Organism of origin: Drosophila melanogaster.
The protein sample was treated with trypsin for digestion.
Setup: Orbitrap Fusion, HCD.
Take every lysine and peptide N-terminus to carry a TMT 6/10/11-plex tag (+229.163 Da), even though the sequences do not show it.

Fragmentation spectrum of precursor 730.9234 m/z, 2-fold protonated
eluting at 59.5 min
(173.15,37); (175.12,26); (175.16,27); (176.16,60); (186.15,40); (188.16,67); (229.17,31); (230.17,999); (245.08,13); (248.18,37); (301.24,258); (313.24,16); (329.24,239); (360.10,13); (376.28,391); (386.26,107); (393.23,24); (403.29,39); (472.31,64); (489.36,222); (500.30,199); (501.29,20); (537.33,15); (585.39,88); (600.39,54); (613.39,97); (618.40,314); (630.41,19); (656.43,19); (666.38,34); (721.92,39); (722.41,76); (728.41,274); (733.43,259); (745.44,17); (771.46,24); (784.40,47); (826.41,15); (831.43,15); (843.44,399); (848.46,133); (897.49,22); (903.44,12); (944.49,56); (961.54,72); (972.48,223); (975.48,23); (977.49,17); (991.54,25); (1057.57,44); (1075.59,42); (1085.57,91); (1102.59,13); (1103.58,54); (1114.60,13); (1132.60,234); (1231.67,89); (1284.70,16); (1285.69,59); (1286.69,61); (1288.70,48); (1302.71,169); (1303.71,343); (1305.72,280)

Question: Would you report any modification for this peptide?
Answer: No reportable modification.

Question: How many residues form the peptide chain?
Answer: It contains 9 residues.

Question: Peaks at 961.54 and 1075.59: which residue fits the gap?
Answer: Delta = 114.05; match: asparagine (N) (residue mass 114.04).

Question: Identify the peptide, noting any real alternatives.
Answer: VGNLDDELK - confident, 99%

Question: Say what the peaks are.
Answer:
- 230.17: cleaved tag
- 245.08: internal DE
- 301.24: a1
- 329.24: b1
- 360.10: internal DDE
- 376.28: y1
- 386.26: b2
- 472.31: a3
- 489.36: y2
- 500.30: b3
- 585.39: a4
- 600.39: y3-H2O
- 613.39: b4
- 618.40: y3
- 721.92: precursor-H2O^2
- 722.41: precursor-NH3^2
- 728.41: b5
- 733.43: y4
- 826.41: b6-NH3
- 831.43: y5-NH3
- 843.44: b6
- 848.46: y5
- 944.49: a7
- 961.54: y6
- 972.48: b7
- 1057.57: y7-H2O
- 1075.59: y7
- 1085.57: b8
- 1114.60: y8-H2O
- 1132.60: y8

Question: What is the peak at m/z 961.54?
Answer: m/z 961.54 is assigned as y6, that is, the last 6 residues (LDDELK), charge 1+.